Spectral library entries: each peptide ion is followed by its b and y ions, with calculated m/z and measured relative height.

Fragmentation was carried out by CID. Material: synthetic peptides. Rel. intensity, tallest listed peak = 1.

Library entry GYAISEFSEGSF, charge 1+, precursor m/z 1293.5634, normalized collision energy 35
405.213/0.01 <b4>
439.182/0.02 <y4>
492.245/0.02 <b5>
526.214/0.06 <y5>
621.288/0.13 <b6>
673.283/0.27 <y6>
768.356/0.32 <b7>
802.325/0.14 <y7>
855.388/0.21 <b8>
889.357/0.24 <y8>
984.431/0.55 <b9>
1002.441/0.12 <y9>
1041.452/0.33 <b10>
1073.479/0.11 <y10>
1128.484/1.00 <b11>

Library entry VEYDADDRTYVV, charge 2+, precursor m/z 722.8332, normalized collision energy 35
217.155/0.03 <y2>
229.118/0.02 <b2>
392.182/0.01 <b3>
507.209/0.02 <b4>
533.228/0.02 <b9++>
578.246/0.02 <b5>
608.778/0.10 <y10++>
614.759/0.31 <b10++>
637.367/0.02 <y5>
664.294/1.00 <b11++>
673.299/0.01 <y11++>
693.273/0.03 <b6>
752.394/0.03 <y6>
808.300/0.01 <b7>
867.421/0.05 <y7>
938.458/0.03 <y8>
964.401/0.03 <b8>
1053.485/0.04 <y9>
1065.448/0.07 <b9>
1216.548/0.10 <y10>
1228.512/0.33 <b10>
1327.580/0.03 <b11>

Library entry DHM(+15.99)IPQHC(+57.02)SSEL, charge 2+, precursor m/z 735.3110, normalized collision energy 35
253.093/0.13 <b2>
400.129/0.28 <b3>
435.209/0.01 <y4>
438.195/0.01 <b7++>
513.213/0.42 <b4>
518.210/0.04 <b8++>
561.726/0.07 <b9++>
595.239/0.08 <y5>
605.242/0.07 <b10++>
610.265/0.03 <b5>
669.764/0.73 <b11++>
677.798/0.21 <y11++>
860.357/0.01 <y7>
875.383/0.12 <b7>
957.409/1.00 <y8>
1035.413/0.05 <b8>
1070.494/0.14 <y9>
1122.446/0.02 <b9>
1209.478/0.01 <b10>
1217.529/0.11 <y10>

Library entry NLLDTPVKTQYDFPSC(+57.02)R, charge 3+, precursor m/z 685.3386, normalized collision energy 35
228.134/0.11 <b2>
260.121/0.05 <y4++>
333.655/0.03 <y5++>
341.218/0.23 <b3>
422.182/0.03 <y3>
456.245/0.08 <b4>
472.700/0.03 <y7++>
491.782/0.02 <b9++>
519.234/0.42 <y4>
555.811/0.10 <b10++>
557.293/0.21 <b5>
587.253/0.03 <y9++>
637.343/0.13 <b11++>
651.301/0.03 <y10++>
654.346/0.03 <b6>
666.303/0.18 <y5>
694.856/0.03 <b12++>
749.361/0.40 <y12++>
753.414/0.03 <b7>
768.391/0.23 <b13++>
781.330/0.16 <y6>
799.885/0.27 <y13++>
816.917/0.02 <b14++>
857.399/0.90 <y14++>
860.433/0.02 <b15++>
913.941/1.00 <y15++>
944.393/0.13 <y7>
982.557/0.03 <b9>
1110.615/0.05 <b10>

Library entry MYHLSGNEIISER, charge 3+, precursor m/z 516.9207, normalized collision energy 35
175.119/0.01 <y1>
252.642/0.07 <y4++>
304.162/0.04 <y2>
309.184/0.05 <y5++>
391.194/0.38 <y3>
402.179/0.02 <b7++>
432.170/0.02 <b3>
459.238/0.06 <y8++>
466.700/0.25 <b8++>
502.754/0.03 <y9++>
504.278/1.00 <y4>
523.242/0.06 <b9++>
545.254/0.04 <b4>
579.784/0.21 <b10++>
617.362/0.14 <y5>
623.300/0.04 <b11++>
627.826/0.01 <y11++>
632.286/0.02 <b5>
687.822/0.01 <b12++>
709.357/0.02 <y12++>
746.404/0.02 <y6>
803.350/0.03 <b7>
932.393/0.23 <b8>
1045.477/0.09 <b9>

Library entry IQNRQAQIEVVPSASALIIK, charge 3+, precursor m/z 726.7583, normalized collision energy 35
373.281/0.01 <y3>
420.228/0.01 <b7++>
450.282/0.17 <y9++>
476.770/0.03 <b8++>
499.816/0.05 <y10++>
541.291/0.14 <b9++>
557.402/0.02 <y5>
590.825/0.50 <b10++>
613.871/0.02 <y12++>
640.353/0.50 <b5>
644.434/0.05 <y6>
670.413/0.04 <y13++>
688.886/0.04 <b12++>
711.390/0.03 <b6>
715.471/0.05 <y7>
767.920/0.01 <b14++>
802.503/0.04 <y8>
811.436/0.03 <b15++>
833.991/0.01 <y16++>
839.448/0.04 <b7>
846.955/0.02 <b16++>
899.556/1.00 <y9>
903.497/0.04 <b17++>
912.041/0.01 <y17++>
952.532/0.08 <b8>
960.039/0.03 <b18++>
969.063/0.04 <y18++>
998.624/0.11 <y10>
1016.581/0.06 <b19++>
1081.575/0.02 <b9>
1097.693/0.05 <y11>
1180.643/0.03 <b10>
1226.735/0.02 <y12>
1279.712/0.08 <b11>

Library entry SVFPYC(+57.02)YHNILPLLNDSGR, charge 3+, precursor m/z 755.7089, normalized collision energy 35
319.172/0.02 <y3>
334.176/0.07 <b3>
387.709/0.02 <y7++>
434.199/0.01 <y4>
436.235/0.20 <y8++>
492.777/0.02 <y9++>
548.242/0.12 <y5>
549.319/0.03 <y10++>
641.290/0.09 <b10++>
661.326/0.08 <y6>
674.870/0.02 <y12++>
697.832/0.26 <b11++>
746.358/0.02 <b12++>
774.410/0.02 <y7>
802.900/0.04 <b13++>
836.417/0.02 <y14++>
859.442/0.08 <b14++>
871.463/0.54 <y8>
916.464/0.02 <b15++>
917.949/0.02 <y15++>
966.475/1.00 <y16++>
984.547/0.03 <y9>
1017.493/0.01 <b17++>
1040.010/0.57 <y17++>
1281.572/0.01 <b10>
1394.656/0.07 <b11>

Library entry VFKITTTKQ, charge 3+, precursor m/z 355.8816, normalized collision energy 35
147.076/0.03 <y1>
239.137/0.02 <y4++>
247.144/0.06 <b2>
289.661/0.02 <y5++>
295.189/0.04 <b5++>
345.713/0.02 <b6++>
346.203/0.04 <y6++>
376.219/0.07 <y3>
410.250/0.27 <y7++>
460.284/0.03 <b8++>
477.267/0.09 <y4>
483.785/1.00 <y8++>
488.323/0.02 <b4>
578.314/0.02 <y5>
691.398/0.03 <y6>

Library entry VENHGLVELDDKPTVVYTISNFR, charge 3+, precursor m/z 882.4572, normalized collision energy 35
322.187/0.03 <y2>
343.161/0.01 <b3>
369.201/0.01 <y6++>
436.230/0.07 <y3>
480.220/0.08 <b4>
523.262/0.23 <y4>
537.242/0.06 <b5>
549.801/0.01 <y9++>
553.777/0.01 <b10++>
611.291/0.01 <b11++>
636.346/0.18 <y5>
648.851/0.22 <y11++>
650.326/0.22 <b6>
675.338/0.06 <b12++>
712.898/0.40 <y12++>
723.865/0.04 <b13++>
737.394/0.45 <y6>
749.394/0.36 <b7>
770.412/0.53 <y13++>
774.389/0.05 <b14++>
823.923/0.20 <b15++>
827.925/0.07 <y14++>
873.457/0.21 <b16++>
900.457/0.81 <y7>
948.989/0.18 <y16++>
954.989/0.20 <b17++>
991.521/0.32 <b9>
998.523/0.27 <y17++>
999.526/0.67 <y8>
1005.513/0.10 <b18++>
1055.065/0.14 <y18++>
1062.055/0.08 <b19++>
1083.576/0.52 <y19++>
1098.594/0.21 <y9>
1105.571/0.05 <b20++>
1106.548/0.56 <b10>
1152.105/0.14 <y20++>
1162.592/0.02 <b21++>
1199.642/0.12 <y10>
1209.127/0.15 <y21++>
1221.575/0.48 <b11>
1236.126/0.02 <b22++>
1273.648/0.02 <y22++>
1296.695/1.00 <y11>
1349.670/0.24 <b12>
1424.790/0.02 <y12>
1539.817/0.01 <y13>